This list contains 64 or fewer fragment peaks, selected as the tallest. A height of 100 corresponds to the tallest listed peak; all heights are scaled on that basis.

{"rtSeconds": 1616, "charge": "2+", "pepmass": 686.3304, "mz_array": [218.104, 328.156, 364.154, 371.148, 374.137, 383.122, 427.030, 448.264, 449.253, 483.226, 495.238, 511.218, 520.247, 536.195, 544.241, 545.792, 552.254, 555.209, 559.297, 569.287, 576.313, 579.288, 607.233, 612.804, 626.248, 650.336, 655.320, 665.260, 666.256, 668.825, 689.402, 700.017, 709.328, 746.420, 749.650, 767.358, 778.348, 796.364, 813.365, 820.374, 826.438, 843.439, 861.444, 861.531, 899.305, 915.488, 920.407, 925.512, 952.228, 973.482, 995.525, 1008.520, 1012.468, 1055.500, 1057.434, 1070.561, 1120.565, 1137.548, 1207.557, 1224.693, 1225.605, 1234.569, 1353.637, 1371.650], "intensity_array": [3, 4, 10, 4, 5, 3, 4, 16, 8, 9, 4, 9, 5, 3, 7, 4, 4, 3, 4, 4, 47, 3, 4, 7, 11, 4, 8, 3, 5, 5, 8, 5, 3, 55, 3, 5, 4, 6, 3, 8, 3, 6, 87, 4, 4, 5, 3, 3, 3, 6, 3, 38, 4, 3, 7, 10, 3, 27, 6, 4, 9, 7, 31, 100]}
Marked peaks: y5 576.313, y6 +L 689.402, y7 +G 746.420, y8 +D 861.444, y9 +F 1008.520, y10 +E 1137.548, y10^2+ 569.287, y11^2+ +S 612.804, b3 +FSE 364.154, b4 +F 511.218, b5 +D 626.248, b7 +GL 796.364, y5-NH3 559.297, y8-H2O 843.439, y11-NH3 1207.557, b6-H2O 665.260, b7-H2O 778.348, a4 483.226
Peptide matches:
- FSEFDGLQSSVR | very strong
Monoisotopic mass: 1370.6466 Da
Precursor mass error: -0.3 ppm
Intensity explained: 50%
Bond coverage: 7 of 11
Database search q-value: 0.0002
Order not fixed by the main ion series: Q8-R12

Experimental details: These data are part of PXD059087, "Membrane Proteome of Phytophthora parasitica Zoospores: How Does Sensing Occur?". The sample was obtained from Phytophthora nicotianae. Proteins were digested with trypsin. Source instrument: timsTOF Pro.